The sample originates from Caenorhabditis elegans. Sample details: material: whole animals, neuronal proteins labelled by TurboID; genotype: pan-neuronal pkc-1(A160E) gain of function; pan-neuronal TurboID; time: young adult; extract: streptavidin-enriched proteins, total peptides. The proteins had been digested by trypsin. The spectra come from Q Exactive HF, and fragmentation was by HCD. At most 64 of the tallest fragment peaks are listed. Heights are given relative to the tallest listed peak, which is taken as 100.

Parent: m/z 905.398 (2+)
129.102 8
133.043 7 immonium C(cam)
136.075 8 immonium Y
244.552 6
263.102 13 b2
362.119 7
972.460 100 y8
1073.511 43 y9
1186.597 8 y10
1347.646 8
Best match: FDSNC[Carbamidomethyl]ITPGTYFMTR (very likely)
Modified residues: carbamidomethylation on C5
Formula: C79H116N20O25S2
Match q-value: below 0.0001
Taxon: Caenorhabditis elegans
Order not shown by the fragments: F1-D2, S3-C5, P8-R15